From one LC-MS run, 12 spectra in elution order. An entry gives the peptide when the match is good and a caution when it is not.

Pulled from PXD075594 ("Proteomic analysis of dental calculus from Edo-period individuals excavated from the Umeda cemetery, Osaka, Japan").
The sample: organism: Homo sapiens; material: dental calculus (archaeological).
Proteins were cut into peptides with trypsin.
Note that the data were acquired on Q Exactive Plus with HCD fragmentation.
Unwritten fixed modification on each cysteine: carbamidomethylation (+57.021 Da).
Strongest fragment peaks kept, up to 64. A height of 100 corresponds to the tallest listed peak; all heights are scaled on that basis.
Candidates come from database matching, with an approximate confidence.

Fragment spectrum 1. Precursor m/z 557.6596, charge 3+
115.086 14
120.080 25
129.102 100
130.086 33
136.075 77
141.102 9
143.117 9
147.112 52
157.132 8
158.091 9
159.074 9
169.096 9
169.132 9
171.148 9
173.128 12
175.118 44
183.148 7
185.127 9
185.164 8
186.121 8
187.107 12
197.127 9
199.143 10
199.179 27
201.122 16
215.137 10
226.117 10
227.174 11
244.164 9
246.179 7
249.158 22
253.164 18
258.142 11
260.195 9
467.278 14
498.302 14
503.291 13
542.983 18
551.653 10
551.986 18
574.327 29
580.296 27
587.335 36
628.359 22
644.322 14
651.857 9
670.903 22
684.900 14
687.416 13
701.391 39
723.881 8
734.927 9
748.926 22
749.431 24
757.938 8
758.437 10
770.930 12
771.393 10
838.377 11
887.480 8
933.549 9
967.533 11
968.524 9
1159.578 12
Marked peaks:
ion	m/z
y1 +R	175.118
y4 +SLQ	503.291
y5 +A	574.327
y6 +I	687.416
y10++	587.335
y11++ +Q[Deamidated]	651.857
y12++ +V	701.391
b4	498.302
b11++	628.359
b12++ +L	684.900
b13++ +Q	748.926
y1-NH3	158.091
y13-NH3++	770.930
b2-NH3	253.164
b8-NH3	967.533
precursor-H2O+++	551.653
precursor-NH3+++	551.986
b13++ isotope	749.431
Top hit: LRVQ[Deamidated]TRTQIASLQR (very strong)

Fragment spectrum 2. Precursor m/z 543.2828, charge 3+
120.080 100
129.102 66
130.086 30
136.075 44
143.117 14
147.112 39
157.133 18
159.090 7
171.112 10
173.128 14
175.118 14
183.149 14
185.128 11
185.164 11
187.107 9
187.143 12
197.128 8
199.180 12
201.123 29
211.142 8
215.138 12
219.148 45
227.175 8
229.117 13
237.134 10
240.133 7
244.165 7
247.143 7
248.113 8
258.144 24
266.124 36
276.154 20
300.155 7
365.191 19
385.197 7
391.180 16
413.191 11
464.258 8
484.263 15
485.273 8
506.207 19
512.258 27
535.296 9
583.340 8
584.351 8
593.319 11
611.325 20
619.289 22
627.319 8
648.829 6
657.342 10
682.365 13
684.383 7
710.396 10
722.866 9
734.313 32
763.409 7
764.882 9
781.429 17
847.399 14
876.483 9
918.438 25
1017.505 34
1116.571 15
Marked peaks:
ion	m/z
y1 +K	147.112
y2 +E	276.154
y3 +D	391.180
y4 +N[Deamidated]	506.207
y5 +I	619.289
y6 +D	734.313
y7 +I	847.399
y8 +A	918.438
y9 +V	1017.505
y10 +V	1116.571
y11++ +H	627.319
y14++ +FGA	764.882
b2 +VF	247.143
b5 +GAH	512.258
b6 +V	611.325
b7 +V	710.396
b8 +A	781.429
y1-H2O	129.102
y1-NH3	130.086
y2-H2O	258.144
b6-H2O	593.319
a2	219.148
a5	484.263
int(VA-CO)	143.117
int(AI-CO)	157.133
int(VA)	171.112
int(AI)	185.128
int(ID-CO)	201.123
int(ID)	229.117
int(HV)	237.134
int(GAH)	266.124
int(AID)	300.155
int(GAHV)	365.191
int(FGAH)	413.191
imm(F)	120.080
Top hit: VFGAHVVAIDIN[Deamidated]DEK (very strong)

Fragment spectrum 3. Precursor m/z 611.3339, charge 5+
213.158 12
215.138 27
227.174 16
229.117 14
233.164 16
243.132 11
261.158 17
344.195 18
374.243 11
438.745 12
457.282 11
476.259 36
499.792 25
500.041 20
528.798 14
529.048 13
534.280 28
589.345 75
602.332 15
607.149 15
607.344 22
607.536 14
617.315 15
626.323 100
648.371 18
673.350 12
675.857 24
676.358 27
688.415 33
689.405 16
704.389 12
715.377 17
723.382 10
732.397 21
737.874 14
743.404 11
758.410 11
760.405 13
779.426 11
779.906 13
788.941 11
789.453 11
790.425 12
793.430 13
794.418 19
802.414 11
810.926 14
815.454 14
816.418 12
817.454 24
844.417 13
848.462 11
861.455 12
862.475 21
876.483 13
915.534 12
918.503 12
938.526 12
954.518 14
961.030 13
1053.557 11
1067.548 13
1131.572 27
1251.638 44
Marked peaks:
ion	m/z
y10	1067.548
y10++	534.280
y12 +PS	1251.638
y12++	626.323
y13++ +V	675.857
y14++ +I	732.397
y15++ +I	788.941
y16++ +F	862.475
b5	476.259
b6 +L	589.345
b7 +V	688.415
b8 +E	817.454
b11 +EGQ	1131.572
y12-H2O++	617.315
a8	789.453
int(LV)	213.158
int(II)	227.174
int(VE)	229.117
int(FI-CO)	233.164
int(FI)	261.158
int(PVF)	344.195
int(FII)	374.243
int(PVFI)	457.282
y13++ isotope	676.358
Top hit: HGPIALVEEGQPVFIIVPSPGGRESLHSK at M+2 (strong)

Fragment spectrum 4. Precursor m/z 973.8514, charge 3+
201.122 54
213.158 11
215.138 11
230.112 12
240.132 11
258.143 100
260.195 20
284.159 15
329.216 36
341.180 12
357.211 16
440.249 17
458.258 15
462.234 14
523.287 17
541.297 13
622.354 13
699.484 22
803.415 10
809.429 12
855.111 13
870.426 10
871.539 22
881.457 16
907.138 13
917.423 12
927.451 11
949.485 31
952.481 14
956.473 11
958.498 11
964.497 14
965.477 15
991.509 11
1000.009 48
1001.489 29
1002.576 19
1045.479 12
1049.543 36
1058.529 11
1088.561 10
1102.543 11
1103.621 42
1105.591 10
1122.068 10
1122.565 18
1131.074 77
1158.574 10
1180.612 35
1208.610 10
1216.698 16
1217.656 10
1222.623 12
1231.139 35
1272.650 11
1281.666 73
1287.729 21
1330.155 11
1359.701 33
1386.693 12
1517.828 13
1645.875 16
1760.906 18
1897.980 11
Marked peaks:
ion	m/z
y2 +LK	260.195
y6	699.484
y8 +GD	871.539
y9 +M	1002.576
y10 +T	1103.621
y11 +L	1216.698
y12 +A	1287.729
y14 +TE	1517.828
y15 +Q	1645.875
y16 +D	1760.906
y17 +H	1897.980
y17++	949.485
y18++ +T	1000.009
y19++ +V	1049.543
y20++ +Y	1131.074
y21++ +V	1180.612
y22++ +T	1231.139
y23++ +T	1281.666
y25++ +GV	1359.701
b2 +SL	201.122
b3 +G	258.143
b4 +V	357.211
b5 +T	458.258
b25++	1330.155
b26++ +L	1386.693
y18-NH3++	991.509
y20-H2O++	1122.068
y20-NH3++	1122.565
y22-NH3++	1222.623
y23-H2O++	1272.650
b3-H2O	240.132
b5-H2O	440.249
b6-H2O	541.297
b8-H2O	803.415
a4	329.216
int(VL)	213.158
int(LT)	215.138
int(QT)	230.112
Top hit: SLGVTTVYVTHDQTEALTMGDRIAVLK at M+1 (very strong)

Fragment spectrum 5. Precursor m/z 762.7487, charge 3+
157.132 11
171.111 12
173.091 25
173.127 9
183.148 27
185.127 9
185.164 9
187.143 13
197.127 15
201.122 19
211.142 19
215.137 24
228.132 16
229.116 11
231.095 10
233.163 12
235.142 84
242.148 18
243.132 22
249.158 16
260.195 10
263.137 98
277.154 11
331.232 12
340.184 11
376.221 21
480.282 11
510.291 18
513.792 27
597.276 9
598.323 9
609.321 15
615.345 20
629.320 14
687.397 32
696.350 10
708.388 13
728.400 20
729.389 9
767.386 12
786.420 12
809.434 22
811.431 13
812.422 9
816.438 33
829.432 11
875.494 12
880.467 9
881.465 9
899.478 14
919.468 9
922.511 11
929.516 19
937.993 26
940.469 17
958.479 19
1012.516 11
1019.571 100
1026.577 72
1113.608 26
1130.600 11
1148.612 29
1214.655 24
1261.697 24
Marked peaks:
ion	m/z
y2 +LK	260.195
y3 +A	331.232
y7	687.397
y8 +E	816.438
y9 +L	929.516
y10 +P	1026.577
y10++	513.792
y11 +S	1113.608
y12 +T	1214.655
b2 +TA	173.091
b7	629.320
b9 +VT	829.432
b10 +E	958.479
b9-H2O	811.431
b10-H2O	940.469
int(GAV)	228.132
int(AVA)	242.148
int(PLE)	340.184
Top hit: TALQSGAVTEITSPLEGEAVALK at M+1 (very strong)

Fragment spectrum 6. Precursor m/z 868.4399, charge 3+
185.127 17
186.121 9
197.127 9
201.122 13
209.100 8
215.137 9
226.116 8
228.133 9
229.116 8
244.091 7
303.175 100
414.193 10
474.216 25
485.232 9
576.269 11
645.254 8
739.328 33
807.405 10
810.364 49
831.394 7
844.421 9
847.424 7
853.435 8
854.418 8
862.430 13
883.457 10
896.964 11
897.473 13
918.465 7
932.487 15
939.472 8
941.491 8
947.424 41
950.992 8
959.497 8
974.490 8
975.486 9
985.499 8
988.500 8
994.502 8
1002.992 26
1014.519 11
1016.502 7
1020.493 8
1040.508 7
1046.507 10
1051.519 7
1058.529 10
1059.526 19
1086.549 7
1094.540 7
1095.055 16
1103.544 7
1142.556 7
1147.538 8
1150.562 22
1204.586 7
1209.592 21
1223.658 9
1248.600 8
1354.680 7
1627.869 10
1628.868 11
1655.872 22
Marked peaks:
ion	m/z
y2 +QR	303.175
y5 +TGD	576.269
y6 +Y	739.328
y7 +A	810.364
y8 +H	947.424
y8++	474.216
y9 +V	1046.507
y10 +T	1147.538
y11 +T	1248.600
y15++	853.435
y17++ +IE	974.490
y18++ +G	1002.992
y19++ +L	1059.526
y20++ +A	1095.055
y22++ +ND	1209.592
b2 +AL	185.127
b4 +ND	414.193
b5 +A	485.232
b9	897.473
b12 +RGL	1223.658
b13 +M	1354.680
b16 +TTV	1655.872
b17++ +H	896.964
b18++ +A	932.487
b22++	1150.562
y15-H2O++	844.421
y18-NH3++	994.502
y20-NH3++	1086.549
a16	1627.869
precursor-NH3+++	862.430
int(TV)	201.122
int(HA)	209.100
int(LN)	228.133
int(DQ)	244.091
a16 isotope	1628.868
Top hit: ALNDALGIERGLMTTVHAYTGDQR at M+1 (very strong)

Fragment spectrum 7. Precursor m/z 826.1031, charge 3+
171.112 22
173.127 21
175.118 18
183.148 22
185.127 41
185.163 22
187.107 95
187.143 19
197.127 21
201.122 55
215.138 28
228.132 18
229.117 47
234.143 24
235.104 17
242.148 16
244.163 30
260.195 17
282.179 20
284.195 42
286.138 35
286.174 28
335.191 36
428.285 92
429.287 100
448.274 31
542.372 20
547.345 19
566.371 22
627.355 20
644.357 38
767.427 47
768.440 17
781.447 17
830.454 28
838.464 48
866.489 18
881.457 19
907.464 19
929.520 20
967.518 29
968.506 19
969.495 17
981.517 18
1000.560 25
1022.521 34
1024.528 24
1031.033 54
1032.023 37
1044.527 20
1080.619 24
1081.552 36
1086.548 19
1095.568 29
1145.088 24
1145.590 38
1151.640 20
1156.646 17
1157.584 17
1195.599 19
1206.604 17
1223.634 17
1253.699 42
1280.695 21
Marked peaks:
ion	m/z
y2 +SK	234.143
y3 +T	335.191
y4 +I	448.274
y5 +V	547.345
y7 +GY	767.427
y8 +A	838.464
y10 +GE	1024.528
y11 +G	1081.552
y12 +N	1195.599
y19++	1031.033
y20++ +E	1095.568
y21++ +V	1145.088
b2 +SV	187.107
b3 +V	286.174
b7	781.447
b8 +W	967.518
b9 +I	1080.619
b10 +A	1151.640
b11 +E	1280.695
y19-NH3++	1022.521
y20-H2O++	1086.548
y21++ isotope	1145.590
Top hit: SVVEPLRWIAENGGEAGYVITSK at M+1 (very strong)

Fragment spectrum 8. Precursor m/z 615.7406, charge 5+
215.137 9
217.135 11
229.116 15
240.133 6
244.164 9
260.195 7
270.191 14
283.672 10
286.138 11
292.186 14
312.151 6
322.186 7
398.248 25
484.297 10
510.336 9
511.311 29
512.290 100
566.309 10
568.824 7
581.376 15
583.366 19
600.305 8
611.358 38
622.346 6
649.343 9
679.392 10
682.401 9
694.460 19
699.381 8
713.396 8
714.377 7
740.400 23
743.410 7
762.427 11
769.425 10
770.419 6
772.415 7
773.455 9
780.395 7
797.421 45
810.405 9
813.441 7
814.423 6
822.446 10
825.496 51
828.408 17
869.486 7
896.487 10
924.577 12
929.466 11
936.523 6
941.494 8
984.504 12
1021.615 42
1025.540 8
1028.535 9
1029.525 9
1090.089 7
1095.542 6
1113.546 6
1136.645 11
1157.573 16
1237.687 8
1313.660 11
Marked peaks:
ion	m/z
y2 +LK	260.195
y4 +HL	510.336
y5 +A	581.376
y6 +L	694.460
y7 +M	825.496
y9 +PV	1021.615
y9++	511.311
y10 +D	1136.645
y10++	568.824
y11 +T	1237.687
y19++	1090.089
b2 +RI	270.191
b3 +Q	398.248
b4 +N	512.290
b5 +V	611.358
b6 +E	740.400
b7 +G	797.421
b8 +V	896.487
b7-NH3	780.395
a4	484.297
a5	583.366
a7	769.425
int(LT)	215.137
int(VE)	229.116
int(VEG)	286.138
int(DPV)	312.151
int(LAH)	322.186
int(PVMLAH)	649.343
Top hit: RIQNVEGVEVTRIN[Deamidated]DLTDPVMLAHLLK (moderate); else RIQNVEGVEVTRINDLTDPVMLAHLLK at M+1 (very weak)
The extra dalton could be deamidation or an isotope peak.

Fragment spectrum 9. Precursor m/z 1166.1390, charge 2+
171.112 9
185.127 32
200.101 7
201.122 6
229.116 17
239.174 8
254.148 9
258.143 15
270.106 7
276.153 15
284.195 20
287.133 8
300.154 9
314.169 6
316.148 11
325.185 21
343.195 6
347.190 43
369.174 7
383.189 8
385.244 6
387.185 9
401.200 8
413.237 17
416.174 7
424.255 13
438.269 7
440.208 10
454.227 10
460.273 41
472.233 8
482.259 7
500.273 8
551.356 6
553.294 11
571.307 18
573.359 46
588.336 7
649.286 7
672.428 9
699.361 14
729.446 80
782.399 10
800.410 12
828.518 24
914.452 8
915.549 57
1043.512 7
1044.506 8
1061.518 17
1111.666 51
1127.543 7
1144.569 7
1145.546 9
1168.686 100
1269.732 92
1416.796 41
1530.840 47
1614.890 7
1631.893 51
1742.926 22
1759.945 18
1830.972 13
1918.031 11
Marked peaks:
ion	m/z
y2 +EK	276.153
y3 +A	347.190
y4 +L	460.273
y5 +L	573.359
y6 +V	672.428
y7 +G	729.446
y8 +V	828.518
y9 +S	915.549
y11 +PV	1111.666
y12 +G	1168.686
y13 +T	1269.732
y14 +F	1416.796
y15 +N	1530.840
y16 +T	1631.893
y17 +Q	1759.945
y18 +A	1830.972
y19 +S	1918.031
b2 +LA	185.127
b3 +V	284.195
b4 +E	413.237
b5 +S	500.273
b6 +A	571.307
b7 +Q	699.361
b8 +T	800.410
b9 +N	914.452
b10 +F	1061.518
y2-H2O	258.143
y17-NH3	1742.926
b5-H2O	482.259
b6-H2O	553.294
b8-H2O	782.399
b10-H2O	1043.512
b11-H2O	1144.569
b11-NH3	1145.546
a4	385.244
int(AV)	171.112
int(AQ)	200.101
int(VE-CO)	201.122
int(VE)	229.116
int(GPV)	254.148
int(SAQ)	287.133
int(AVE)	300.154
int(LAE)	314.169
int(VES)	316.148
int(VSVG)	343.195
int(AVES)	387.185
int(ESAQ)	416.174
Top hit: LAVESAQTNFTGPVSVGVLLAEK at M+1 (very strong)

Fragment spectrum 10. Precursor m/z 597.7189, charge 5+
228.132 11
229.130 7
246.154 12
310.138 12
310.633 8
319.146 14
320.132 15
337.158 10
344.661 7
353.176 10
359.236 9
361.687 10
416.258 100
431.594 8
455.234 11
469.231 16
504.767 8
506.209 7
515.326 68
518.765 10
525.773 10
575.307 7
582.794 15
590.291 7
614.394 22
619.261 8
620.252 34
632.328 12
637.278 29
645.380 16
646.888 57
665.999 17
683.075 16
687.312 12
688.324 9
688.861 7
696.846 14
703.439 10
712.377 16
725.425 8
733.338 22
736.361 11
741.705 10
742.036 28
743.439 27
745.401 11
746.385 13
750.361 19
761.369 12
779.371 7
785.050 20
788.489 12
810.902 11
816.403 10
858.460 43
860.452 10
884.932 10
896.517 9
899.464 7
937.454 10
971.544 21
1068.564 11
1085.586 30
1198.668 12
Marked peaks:
ion	m/z
y2 +AR	246.154
y3 +I	359.236
y4 +G	416.258
y5 +V	515.326
y6 +V	614.394
y7 +E	743.439
y8 +D	858.460
y9 +L	971.544
y10 +N	1085.586
y11 +L	1198.668
y19+++	712.377
y20+++ +V	745.401
b3 +QAH	337.158
b5 +WN	637.278
b5++	319.146
b6 +I	750.361
y2-NH3	229.130
y7-H2O	725.425
y10-NH3	1068.564
b3-NH3	320.132
b4-NH3	506.209
b5-NH3	620.252
b5-H2O++	310.138
b5-NH3++	310.633
b6-NH3	733.338
b14-NH3++	816.403
b15-NH3++	884.932
int(NI)	228.132
Top hit: QAHWNIVGPNFRDLHLNLDEVVGIAR at M+1 (strong)

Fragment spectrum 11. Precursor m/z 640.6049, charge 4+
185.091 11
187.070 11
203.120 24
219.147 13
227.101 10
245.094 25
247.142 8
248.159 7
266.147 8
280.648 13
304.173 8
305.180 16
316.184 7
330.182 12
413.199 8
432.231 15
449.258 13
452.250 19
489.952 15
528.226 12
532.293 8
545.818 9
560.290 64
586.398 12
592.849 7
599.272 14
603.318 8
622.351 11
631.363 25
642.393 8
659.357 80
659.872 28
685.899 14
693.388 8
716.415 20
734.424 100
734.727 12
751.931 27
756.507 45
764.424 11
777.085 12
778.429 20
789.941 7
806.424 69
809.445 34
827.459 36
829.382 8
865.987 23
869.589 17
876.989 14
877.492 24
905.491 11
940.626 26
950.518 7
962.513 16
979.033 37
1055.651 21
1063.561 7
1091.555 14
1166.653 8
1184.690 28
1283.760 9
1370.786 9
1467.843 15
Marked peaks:
ion	m/z
y5	586.398
y7 +GI	756.507
y8 +I	869.589
y9 +A	940.626
y10 +D	1055.651
y11 +E	1184.690
y11++	592.849
y12 +V	1283.760
y13 +S	1370.786
y13++	685.899
y14 +P	1467.843
y14++	734.424
y14+++	489.952
y16++ +GE	827.459
y17++ +V	876.989
y18++ +F	950.518
b2 +RF	304.173
b3 +Q	432.231
b4 +Q	560.290
b4++	280.648
b5 +V	659.357
b5++	330.182
b6 +F	806.424
b7 +V	905.491
b8 +G	962.513
b9 +E	1091.555
y15-H2O++	789.941
a4	532.293
a5	631.363
a6	778.429
a7	877.492
a9	1063.561
int(PS)	185.091
int(GE)	187.070
int(VF-CO)	219.147
int(EP)	227.101
int(VF)	247.142
int(EPSV)	413.199
int(PSVED)	528.226
Top hit: RFQQVFVGEPSVEDAIGILRGLK at M+1 (very strong)

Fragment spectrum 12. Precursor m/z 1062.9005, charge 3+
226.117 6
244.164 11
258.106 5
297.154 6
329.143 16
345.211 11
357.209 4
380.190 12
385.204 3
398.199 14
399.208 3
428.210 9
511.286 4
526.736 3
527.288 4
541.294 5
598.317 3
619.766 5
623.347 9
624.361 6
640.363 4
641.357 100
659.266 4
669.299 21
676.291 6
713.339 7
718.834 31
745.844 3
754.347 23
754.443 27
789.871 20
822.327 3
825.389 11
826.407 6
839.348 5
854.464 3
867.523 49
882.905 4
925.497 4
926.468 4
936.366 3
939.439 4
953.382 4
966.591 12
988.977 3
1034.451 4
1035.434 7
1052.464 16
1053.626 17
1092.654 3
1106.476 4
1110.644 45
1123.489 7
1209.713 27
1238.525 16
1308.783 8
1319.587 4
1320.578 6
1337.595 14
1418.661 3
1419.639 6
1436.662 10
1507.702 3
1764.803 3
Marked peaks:
ion	m/z
y2 +PK	244.164
y3 +T	345.211
y7	641.357
y8 +I	754.443
y9 +L	867.523
y10 +V	966.591
y11 +S	1053.626
y12 +G	1110.644
y13 +V	1209.713
y14 +V	1308.783
b6	676.291
b7 +Y	839.348
b9 +NV	1052.464
b11 +AD	1238.525
b12 +V	1337.595
b13 +V	1436.662
b14 +A	1507.702
b17 +AAD	1764.803
y7-H2O	623.347
b6-NH3	659.266
b7-NH3	822.327
b8-NH3	936.366
b9-H2O	1034.451
b9-NH3	1035.434
b10-NH3	1106.476
b12-H2O	1319.587
b12-NH3	1320.578
b13-H2O	1418.661
b13-NH3	1419.639
int(PGA)	226.117
int(AAD)	258.106
int(PGAA)	297.154
int(AAAD)	329.143
int(GSVL)	357.209
int(VADV)	385.204
int(PGAAT)	398.199
Top hit: TLMSNEYNVADVVAAADLVVGSVLIPGAATPK at M+1 (very strong)